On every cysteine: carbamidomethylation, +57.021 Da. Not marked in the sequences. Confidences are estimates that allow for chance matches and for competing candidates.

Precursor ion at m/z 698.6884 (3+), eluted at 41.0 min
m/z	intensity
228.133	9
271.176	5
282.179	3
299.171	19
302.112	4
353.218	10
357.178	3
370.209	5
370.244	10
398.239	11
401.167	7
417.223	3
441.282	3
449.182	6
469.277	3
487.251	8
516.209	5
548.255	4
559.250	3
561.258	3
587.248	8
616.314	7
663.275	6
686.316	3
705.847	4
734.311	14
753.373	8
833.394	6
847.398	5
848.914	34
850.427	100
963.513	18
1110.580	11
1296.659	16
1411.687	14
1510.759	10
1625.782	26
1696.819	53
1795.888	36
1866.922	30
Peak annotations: 228.133 b(3)+ | 271.176 a(4)+ | 299.171 b(4)+ | 302.112 internal DW | 357.178 internal AVAD | 370.244 a(5)+ | 398.239 b(5)+ | 401.167 internal ADVD | 417.223 y(3)+ | 441.282 a(6)+ | 449.182 internal DWF | 469.277 b(6)+ | 516.209 internal DVDW | 548.255 internal PHQAN | 616.314 y(5)+ | 753.373 y(6)+ | 833.394 y(7)-NH3+ | 848.914 y(14)++ | 850.427 y(7)+ | 963.513 y(8)+ | 1110.580 y(9)+ | 1296.659 y(10)+ | 1411.687 y(11)+ | 1510.759 y(12)+ | 1625.782 y(13)+ | 1696.819 y(14)+ | 1795.888 y(15)+ | 1866.922 y(16)+
Proposed peptide: AGVAVADVDWFIPHQANQR
Posterior probability: 0.99
PTMs: none; Molecular formula: C94H140N28O27; Error: -0.4 ppm; Matched intensity: 87%; Backbone bonds with an ion: 13 of 18; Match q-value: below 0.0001; Protein: Beta-ketoacyl-[acyl-carrier-protein] synthase III (fabH, Q9A8I4); Organism: Caulobacter vibrioides; Residues whose order the peaks leave open: A1-V3, Q15-A16, N17-R19

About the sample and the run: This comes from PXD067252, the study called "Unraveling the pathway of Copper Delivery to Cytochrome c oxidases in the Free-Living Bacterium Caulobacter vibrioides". The sample analysed here came from Caulobacter vibrioides NA1000. The peptides result from digestion with trypsin. Run on timsTOF Pro.